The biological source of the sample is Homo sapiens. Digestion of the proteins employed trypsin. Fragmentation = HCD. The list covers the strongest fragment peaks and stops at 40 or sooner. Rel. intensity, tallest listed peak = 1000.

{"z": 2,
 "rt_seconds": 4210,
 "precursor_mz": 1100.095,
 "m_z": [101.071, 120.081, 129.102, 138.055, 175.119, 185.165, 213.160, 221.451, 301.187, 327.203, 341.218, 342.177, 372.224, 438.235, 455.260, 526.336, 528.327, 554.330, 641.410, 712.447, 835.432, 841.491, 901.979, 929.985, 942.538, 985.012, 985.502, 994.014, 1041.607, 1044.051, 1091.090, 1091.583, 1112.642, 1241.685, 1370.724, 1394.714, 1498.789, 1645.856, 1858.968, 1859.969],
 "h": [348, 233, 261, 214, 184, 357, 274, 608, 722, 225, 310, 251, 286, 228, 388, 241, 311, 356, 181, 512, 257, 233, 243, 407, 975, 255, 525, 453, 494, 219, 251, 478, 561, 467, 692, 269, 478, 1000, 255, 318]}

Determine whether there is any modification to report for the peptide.
No.

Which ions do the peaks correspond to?
101.07 imm Q
120.08 imm F
129.10 y1-H2O
185.17 a2
213.16 b2
301.19 y3
341.22 b3
342.18 internal VQGG
372.22 y4
438.24 b5-NH3
455.26 b5
526.34 a6
528.33 y5
554.33 b6
641.41 y6
712.45 y7
841.49 y8
929.99 y18 2+
942.54 y9
985.01 y19-H2O 2+
985.50 y19-NH3 2+
994.01 y19 2+
1041.61 y10
1091.09 prec-H2O 2+
1091.58 prec-NH3 2+
1112.64 y11
1241.69 y12
1370.72 y13
1498.79 y14
1645.86 y15
1858.97 y18
1859.97 y18 M+1

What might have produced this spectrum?
LVQGGVFQEEAVTEALRAPGK
Estimated confidence: 0.99

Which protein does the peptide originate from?
5-oxoprolinase (OPLAH, O14841), residues 886 to 906.